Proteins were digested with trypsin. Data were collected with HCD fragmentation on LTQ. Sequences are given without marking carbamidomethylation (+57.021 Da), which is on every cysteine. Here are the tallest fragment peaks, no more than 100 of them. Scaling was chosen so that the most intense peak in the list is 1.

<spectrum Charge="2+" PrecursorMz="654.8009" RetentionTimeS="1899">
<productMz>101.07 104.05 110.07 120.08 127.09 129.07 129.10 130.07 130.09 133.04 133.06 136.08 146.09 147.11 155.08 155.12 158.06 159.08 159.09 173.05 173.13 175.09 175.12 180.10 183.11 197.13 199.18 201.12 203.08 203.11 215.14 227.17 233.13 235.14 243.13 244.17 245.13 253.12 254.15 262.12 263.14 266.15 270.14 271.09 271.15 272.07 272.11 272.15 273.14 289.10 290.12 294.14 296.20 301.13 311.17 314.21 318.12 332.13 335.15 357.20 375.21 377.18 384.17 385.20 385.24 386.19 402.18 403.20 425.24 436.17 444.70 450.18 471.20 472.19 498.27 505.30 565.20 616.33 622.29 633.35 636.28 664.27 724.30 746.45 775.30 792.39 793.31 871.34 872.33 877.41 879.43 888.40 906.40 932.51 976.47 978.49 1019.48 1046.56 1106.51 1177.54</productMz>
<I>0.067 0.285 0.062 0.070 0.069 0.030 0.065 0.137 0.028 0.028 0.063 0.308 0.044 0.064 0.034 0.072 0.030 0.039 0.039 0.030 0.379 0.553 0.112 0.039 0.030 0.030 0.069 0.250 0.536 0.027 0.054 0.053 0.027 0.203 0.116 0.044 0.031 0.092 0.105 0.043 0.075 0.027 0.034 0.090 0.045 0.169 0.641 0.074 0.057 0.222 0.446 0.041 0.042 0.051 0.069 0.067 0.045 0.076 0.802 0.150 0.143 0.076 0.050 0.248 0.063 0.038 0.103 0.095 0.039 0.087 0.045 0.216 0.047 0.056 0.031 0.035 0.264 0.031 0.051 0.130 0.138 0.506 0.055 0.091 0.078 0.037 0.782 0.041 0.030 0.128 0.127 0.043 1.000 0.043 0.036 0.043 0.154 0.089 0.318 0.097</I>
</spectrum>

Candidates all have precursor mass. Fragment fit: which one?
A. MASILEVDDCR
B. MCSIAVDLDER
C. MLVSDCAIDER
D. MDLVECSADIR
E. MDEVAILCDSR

A, i.e. MASILEVDDCR. b and y ions that find a matching peak: 13 for A, 2 for B, 3 for C, 2 for D and 3 for E.

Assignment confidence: very high
Fragment ions: 175.12 (y1); 335.15 (y2); 450.18 (y3); 565.20 (y4); 664.27 (y5); 793.31 (y6); 906.40 (y7); 1019.48 (y8); 1106.51 (y9); 1177.54 (y10); 203.08 (b2); 290.12 (b3); 403.20 (b4); 318.12 (y2-NH3); 775.30 (y6-H2O); 272.11 (b3-H2O); 498.27 (b5-H2O); 175.09 (a2); 262.12 (a3); 375.21 (a4); 159.08 (internal AS); 173.13 (internal SI-CO); 183.11 (internal SI-H2O); 199.18 (internal IL-CO); 201.12 (internal SI); 215.14 (internal LE-CO); 227.17 (internal IL); 243.13 (internal LE); 296.20 (internal SIL-H2O); 314.21 (internal SIL); 385.24 (internal ASIL); 104.05 (immonium M); 133.04 (immonium C(cam))